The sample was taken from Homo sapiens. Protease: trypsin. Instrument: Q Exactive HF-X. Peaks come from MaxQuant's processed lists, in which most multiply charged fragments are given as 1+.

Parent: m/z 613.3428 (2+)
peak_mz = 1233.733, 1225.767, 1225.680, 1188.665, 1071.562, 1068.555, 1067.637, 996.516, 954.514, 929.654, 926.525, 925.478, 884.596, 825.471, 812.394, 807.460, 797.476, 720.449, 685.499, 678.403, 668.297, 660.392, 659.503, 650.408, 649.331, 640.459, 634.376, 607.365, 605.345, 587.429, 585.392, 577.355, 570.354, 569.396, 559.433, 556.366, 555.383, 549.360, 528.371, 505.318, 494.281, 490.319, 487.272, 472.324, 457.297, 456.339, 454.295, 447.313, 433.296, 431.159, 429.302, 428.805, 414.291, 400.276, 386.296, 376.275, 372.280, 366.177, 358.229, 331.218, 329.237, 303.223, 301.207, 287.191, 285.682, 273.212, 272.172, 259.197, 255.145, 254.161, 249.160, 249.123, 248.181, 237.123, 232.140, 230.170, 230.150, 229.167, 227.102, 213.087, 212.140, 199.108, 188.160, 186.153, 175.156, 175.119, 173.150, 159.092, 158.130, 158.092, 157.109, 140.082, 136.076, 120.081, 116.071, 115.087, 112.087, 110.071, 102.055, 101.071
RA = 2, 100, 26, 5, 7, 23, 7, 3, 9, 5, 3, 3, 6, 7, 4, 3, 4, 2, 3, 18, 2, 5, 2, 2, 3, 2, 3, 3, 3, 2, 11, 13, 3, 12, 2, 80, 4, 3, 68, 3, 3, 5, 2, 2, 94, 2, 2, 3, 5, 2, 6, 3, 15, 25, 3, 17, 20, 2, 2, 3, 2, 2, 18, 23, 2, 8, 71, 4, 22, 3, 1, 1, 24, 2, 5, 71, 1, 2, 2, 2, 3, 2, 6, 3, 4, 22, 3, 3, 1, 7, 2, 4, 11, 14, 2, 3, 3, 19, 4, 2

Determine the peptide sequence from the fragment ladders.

For the precursor at m/z 613.3428 in charge state 2+, the neutral mass is 1224.671 Da.

y ladder, read from the C-terminal end, beginning with water plus a proton (19.018):
y1 175.119: +156.101 = R
y2 272.172: +97.053 = P
y? 649.331: +377.159 = unidentified residues
y? 812.394: +163.063 = Y
y? 925.478: +113.084 = L/I
Taking the last y ion from MH+ leaves 300.20 = A with the terminal +229.16

Beginning at a proton (1.007), read the b ions from the N-terminus:
b1 301.207: +300.200 = A with the terminal +229.16
b2 414.291: +113.084 = L/I
b3 577.355: +163.064 = Y
b4 678.403: +101.048 = T
b5 825.471: +147.068 = F
b6 954.514: +129.043 = E
Last b -> MH+ - H2O (whole peptide): 253.15 = a gap that fits P + R (order open)

Matched to (tmt)-ALYTFEPR, 1224.671 Da calc. The ladders do not distinguish L from I.

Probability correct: 0.99
Assigned peaks: 175.119 = y1 | 272.172 = y2 | 649.331 = y5 | 812.394 = y6 | 925.478 = y7 | 301.207 = b1 | 414.291 = b2 | 577.355 = b3 | 678.403 = b4 | 825.471 = b5 | 954.514 = b6 | 157.109 = y1-18 | 158.092 = y1-17 | 254.161 = y2-18 | 255.145 = y2-17 | 660.392 = b4-18 | 807.460 = b5-18 | 273.212 = a1 | 386.296 = a2 | 549.360 = a3 | 650.408 = a4 | 797.476 = a5 | 926.525 = a6 | 1225.680 = precursor | 102.055 = imm. E | 112.087 = imm. R-17 | 120.081 = imm. F | 136.076 = imm. Y | 230.170 = cleaved tag